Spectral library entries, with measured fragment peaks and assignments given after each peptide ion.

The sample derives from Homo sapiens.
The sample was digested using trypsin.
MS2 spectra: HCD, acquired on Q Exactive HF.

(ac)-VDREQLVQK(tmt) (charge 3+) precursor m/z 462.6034
110.072;28
112.087;2 <imm. R-NH3>
114.092;30 <a1>
115.087;10
117.102;2
120.081;2
136.076;4
142.086;14 <b1>
157.125;2
166.053;6
171.113;2
173.150;2
175.119;2
185.127;5
185.165;2
188.160;2
197.129;2
199.108;2
208.438;5
208.444;6
212.103;2
221.103;2
228.134;2 <internal-VQ>
229.167;2
230.113;3
230.170;40 <intact tag>
230.176;2
240.098;2
243.665;12
244.157;8 <y2-NH3++>
255.109;18
269.124;2
272.135;3 <internal-DR>
285.165;2
286.151;3 <internal-RE>
303.177;3
304.364;2
313.243;2
322.187;2
330.178;2
331.254;3
356.156;2
359.028;7
359.249;2 <y1-NH3>
366.141;2
375.272;3
376.276;60 <y1>
383.167;2 <internal-DRE-H2O>
384.151;7
384.296;2
385.219;3 <a3>
386.214;4
396.188;2 <b3-NH3>
397.183;2
401.178;4 <internal-DRE>
413.214;15 <b3>
414.208;5 <internal-REQ>
418.204;8
482.224;2
482.271;2
486.323;13 <y2-H2O>
487.308;45 <y2-NH3>
497.235;2
499.299;7
501.241;16
503.331;3
504.334;98 <y2>
512.209;3
514.262;12 <a4>
525.230;8 <b4-NH3>
529.236;17 <internal-DREQ>
533.280;6
541.272;3
542.257;29 <b4>
559.283;36
568.365;2
587.336;3
591.324;9
596.359;3
597.299;4
603.403;18 <y3>
614.325;3
618.370;2
622.860;3 <y8++>
625.294;2
642.320;58 <a5>
646.364;4
652.304;2 <b5-H2O>
653.288;2 <b5-NH3>
669.331;3
670.315;100 <b5>
715.397;3
716.485;2 <y4>
737.393;2
738.374;5
755.404;97 <a6>
755.445;2
783.399;26 <b6>
854.473;6 <a7>
882.468;2 <b7>
Certainty: 99%

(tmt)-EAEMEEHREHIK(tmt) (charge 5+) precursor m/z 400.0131
110.072;46 <imm. H>
112.087;4 <imm. R-NH3>
143.110;8
157.108;2
167.081;25
170.063;3
173.150;4
175.119;4
176.160;5
185.092;4
186.153;4
188.074;9
188.160;6
195.076;4
208.434;10
215.085;4
221.103;8
223.155;2
229.167;4
230.170;89 <intact tag>
233.095;12 <internal-EM-CO>
243.079;3 <internal-EM-H2O>
248.181;3
249.098;6 <internal-EH-H2O>
251.089;2
261.090;5 <internal-EM>
266.640;8
267.109;4 <internal-EH>
267.624;3
277.140;4
285.681;4
294.167;3 <internal-HR>
313.643;24
313.713;3 <y3++>
322.156;4
327.641;13
331.218;44 <a1>
341.202;7
349.162;2
350.212;10 <y6+++>
356.139;4
358.209;3
359.212;100 <b1>
359.248;2 <y1-NH3>
375.272;3
376.276;74 <y1>
378.140;3
384.244;12
386.678;12
387.223;4
395.215;4
395.683;2
402.255;21 <a2>
406.183;2
409.680;3
412.239;11 <b2-H2O>
423.210;5 <internal-EHR>
424.562;3
430.236;5
430.250;56 <b2>
433.297;2
436.240;2 <y8+++>
447.771;4 <y5-NH3++>
456.285;12 <y5++>
461.203;3
479.920;3 <y9+++>
489.360;34 <y2>
516.300;3 <y6-NH3++>
516.719;7
516.931;2
517.265;4
524.814;30 <y6++>
530.716;3
531.298;6 <a3>
532.274;5
534.242;4 <b7-H2O++>
541.282;5 <b3-H2O>
552.252;3 <internal-EEHR>
559.293;16 <b3>
560.268;5 <internal-HREH>
580.331;5 <y7-H2O++>
584.324;3
589.336;15 <y7++>
626.419;7 <y3>
644.852;6 <y8-H2O++>
653.857;18 <y8++>
663.284;4
681.295;3
689.311;2
737.451;4 <y4-H2O>
755.461;7 <y4>
790.358;2
800.343;3
818.353;3
891.493;3
894.502;3
895.371;2
1060.424;3
1149.580;3
1151.583;2
Certainty: 99%

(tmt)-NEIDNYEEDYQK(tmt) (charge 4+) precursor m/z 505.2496
110.072;2
119.049;11
120.081;4
136.076;100 <imm. Y>
146.060;1
147.044;3
147.076;1
157.125;2
169.097;2
173.056;2
173.150;4
175.119;4
176.159;2
181.097;2
185.055;2
185.127;1
186.153;2
188.160;2
191.618;2
195.040;2
195.076;2
199.071;2
208.404;3
208.410;2
213.051;2
213.087;3
227.066;3 <internal-ED-H2O>
229.118;1 <internal-ID>
230.077;8 <internal-DN>
230.170;37 <intact tag>
230.176;5
231.098;2 <internal-EE-CO>
233.092;3
241.082;8 <internal-EE-H2O>
243.665;3
244.157;4 <y2-NH3++>
245.077;3 <internal-ED>
247.197;1
248.181;3
250.118;4 <internal-NY-CO>
251.102;4
259.092;2 <internal-EE>
261.087;4
262.157;2
265.118;5 <internal-YE-CO>
270.670;7
278.114;2 <internal-NY>
289.171;3
293.113;4 <internal-YE>
313.243;1
316.218;5 <a1>
330.108;5
331.218;2
331.254;2
338.098;2
344.213;24 <b1>
345.196;3
348.119;8
356.109;4
358.103;1
359.211;3
359.249;2 <y1-NH3>
375.272;2
376.114;1
376.275;72 <y1>
384.297;2
386.260;2
390.129;1
418.995;1
445.260;22 <a2>
447.313;4
455.245;2 <b2-H2O>
458.281;1
463.307;2
472.252;3
473.255;59 <b2>
477.161;2
486.323;2 <y2-H2O>
487.307;35 <y2-NH3>
489.740;1
494.282;2
522.277;3
558.345;2 <a3>
572.324;3
586.339;11 <b3>
616.316;2
629.382;1
632.359;2
643.361;2
651.319;3
667.397;7 <y3>
701.366;21 <b4>
782.424;4 <y4>
787.415;2 <a5>
797.399;3 <b5-H2O>
798.380;2 <b5-NH3>
815.409;16 <b5>
911.467;3 <y5>
950.476;2 <a6>
978.475;3 <b6>
Certainty: 99%

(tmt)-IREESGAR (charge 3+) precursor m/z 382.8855
110.072;17
111.056;6
112.087;27 <imm. R-NH3>
113.071;4
114.066;6
114.103;3
115.087;25
116.071;22
119.049;7
132.070;4
136.076;100
140.082;6
145.061;7 <internal-SG>
157.108;4 <y1-H2O>
157.134;6
158.092;42 <y1-NH3>
158.130;4
160.144;5
161.141;3
171.076;6
173.150;4
175.119;63 <y1>
175.156;3
176.160;4
188.160;4
198.631;5
209.625;5
216.098;4 <internal-SGA>
220.644;16
229.129;11 <y2-NH3>
229.171;5
230.170;48 <intact tag>
234.642;3
241.082;4
241.129;6
246.156;8 <y2>
247.197;5
250.181;13 <b2++>
259.187;3
268.140;6
269.124;7
271.181;4
286.151;10 <y3-NH3>
287.191;5
297.108;3
300.705;11
303.177;30 <y3>
303.222;6
310.103;3
313.206;7
314.702;4 <b3++>
315.259;25 <a1>
331.217;20
342.270;9
343.254;28 <b1>
360.281;20
365.226;12
367.125;4
372.199;4 <y4-H2O>
373.183;8 <y4-NH3>
379.224;11 <b4++>
385.135;3
390.209;55 <y4>
394.188;5 <y7-NH3++>
398.167;3
402.701;7 <y7++>
408.742;10
413.734;4 <b5-H2O++>
422.740;8 <b5++>
437.253;18
440.282;12
450.266;4
451.250;20 <b6++>
454.334;11
457.333;6
459.243;6
460.256;4
468.276;18
472.771;16
482.328;33 <b2-NH3>
486.248;6
494.762;9
495.261;12
495.776;4
501.241;15 <y5-H2O>
519.252;18 <y5>
524.774;3
583.377;15
611.371;21 <b3-NH3>
612.273;7
630.284;10 <y6-H2O>
648.295;19 <y6>
658.279;4
740.414;9 <b4-NH3>
743.368;3
744.364;7
787.368;13 <y7-NH3>
787.409;5
789.418;3
901.492;4 <b6>
Certainty: 99%

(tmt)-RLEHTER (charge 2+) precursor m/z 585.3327
110.072;28 <imm. H>
112.087;13 <imm. R-NH3>
113.071;9
115.087;8
116.071;10
156.123;4
157.108;7 <y1-H2O>
157.133;3
158.092;13 <y1-NH3>
158.136;7
159.133;3
173.150;5
175.119;100 <y1>
175.156;5
176.159;5
203.103;5 <internal-TE-CO>
208.456;12
221.103;5 <internal-HT-H2O>
226.118;3
230.170;26 <intact tag>
231.097;5 <internal-TE>
239.114;7 <internal-HT>
247.197;3
248.180;5
267.108;4 <internal-EH>
269.124;5
304.161;5 <y2>
314.702;8
331.217;3
341.250;4
344.249;31
350.146;4 <internal-EHT-H2O>
359.212;14
360.720;5
368.156;5 <internal-EHT>
369.233;8
369.246;9
374.719;10 <b4-NH3++>
383.232;10 <b4++>
386.271;17 <b1>
402.240;9
402.255;35
403.229;4
405.209;5 <y3>
411.245;6
411.743;11
416.237;8
419.758;4
424.750;5 <b5-H2O++>
425.242;6 <b5-NH3++>
428.234;6
454.333;4
464.225;3
476.264;4
482.328;6 <b2-NH3>
484.280;6
489.272;5 <b6-H2O++>
489.764;5 <b6-NH3++>
497.756;4
498.277;8 <b6++>
499.355;4 <b2>
507.282;10
524.257;3 <y4-H2O>
525.242;4 <y4-NH3>
542.268;25 <y4>
546.312;5
554.806;3
555.317;16
563.319;5
564.323;7
567.814;6
568.305;5
576.327;5 <prec-H2O++>
576.820;47 <prec-NH3++>
583.378;7
600.403;11 <a3>
611.371;35 <b3-NH3>
628.398;18 <b3>
671.310;9 <y5>
720.436;6
737.461;5 <a4>
748.429;9 <b4-NH3>
765.455;5 <b4>
766.386;3 <y6-H2O>
784.394;21 <y6>
805.451;4
821.483;3
822.478;5
849.477;4 <b5-NH3>
858.441;3
952.501;8
954.510;5
967.552;16 <a6>
978.524;3 <b6-NH3>
994.507;6
995.505;7
995.556;11 <b6>
997.517;8
1012.574;5
1013.558;10
Certainty: 99%